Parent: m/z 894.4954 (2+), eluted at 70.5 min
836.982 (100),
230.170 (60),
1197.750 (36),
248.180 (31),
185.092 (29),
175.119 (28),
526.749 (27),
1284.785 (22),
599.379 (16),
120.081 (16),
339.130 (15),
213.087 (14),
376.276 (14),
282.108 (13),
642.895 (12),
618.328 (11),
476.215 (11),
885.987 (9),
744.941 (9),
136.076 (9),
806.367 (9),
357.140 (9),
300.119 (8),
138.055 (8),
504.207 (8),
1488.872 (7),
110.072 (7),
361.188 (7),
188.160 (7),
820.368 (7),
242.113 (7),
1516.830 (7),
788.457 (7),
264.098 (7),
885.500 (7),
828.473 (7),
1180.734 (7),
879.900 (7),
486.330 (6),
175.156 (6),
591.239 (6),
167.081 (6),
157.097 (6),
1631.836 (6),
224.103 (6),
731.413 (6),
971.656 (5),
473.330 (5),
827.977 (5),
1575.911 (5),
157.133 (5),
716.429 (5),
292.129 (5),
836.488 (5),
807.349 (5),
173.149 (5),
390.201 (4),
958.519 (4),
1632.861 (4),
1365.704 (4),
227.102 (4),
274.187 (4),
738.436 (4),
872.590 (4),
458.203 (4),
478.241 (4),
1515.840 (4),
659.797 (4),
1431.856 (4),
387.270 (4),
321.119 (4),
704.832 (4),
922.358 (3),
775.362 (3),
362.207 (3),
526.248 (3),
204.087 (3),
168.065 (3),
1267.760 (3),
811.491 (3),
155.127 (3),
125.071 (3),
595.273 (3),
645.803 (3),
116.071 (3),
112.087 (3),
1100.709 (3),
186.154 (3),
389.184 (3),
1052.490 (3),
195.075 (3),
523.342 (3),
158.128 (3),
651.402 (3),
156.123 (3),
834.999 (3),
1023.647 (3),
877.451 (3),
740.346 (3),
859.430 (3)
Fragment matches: 836.982 [y13++]; 230.170 [cleaved tag]; 1197.750 [y8]; 185.092 [a2]; 175.119 [y1]; 1284.785 [y9]; 599.379 [y8++]; 120.081 [imm(F)]; 339.130 [b4-H2O]; 213.087 [b2]; 282.108 [b3-H2O]; 642.895 [y9++]; 476.215 [a5]; 885.987 [p-NH3++]; 744.941 [y11++]; 357.140 [b4]; 300.119 [b3]; 504.207 [b5]; 1488.872 [y11]; 242.113 [PSG internal]; 788.457 [y12++]; 828.473 [y13-NH3++]; 1180.734 [y8-NH3]; 591.239 [b6]; 224.103 [PSG-H2O internal]; 971.656 [y6]; 827.977 [y13-H2O++]; 1575.911 [y12]; 716.429 [y10++]; 292.129 [SGF internal]; 227.102 [PE internal]; 274.187 [y2]; 872.590 [y5]; 1431.856 [y10]; 387.270 [y3]; 1267.760 [y9-NH3]; 811.491 [PEVQK[+229.1629] internal]; 112.087 [imm(R-NH3)]; 389.184 [PSGF internal]; 195.075 [b2-H2O]
Candidate sequences:
- DPSGFSPEVQK[+229.1629]IVR (99%)
Monoisotopic mass: 1786.9780 Da
Share of listed intensity explained: 61%
Cleavages seen: 11 of 13
Source protein: Retinol-binding protein 4 (RBP4, P18902)
Taxon: Bos taurus
Neutral mass: 1786.976 Da
Order not shown by the fragments: P7-E8, Q10-K11

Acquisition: The sample comes from Bos taurus. BCA protein assay; 35 µg protein reduced (DTT), alkylated (IAA), acetone-precipitated, trypsin-digested; TMT sixplex labelling with pooled internal standard; DDA LC-MS/MS on Q Exactive. Conditions of this sample: material: serum. Proteolysis: trypsin. Source instrument: Q Exactive.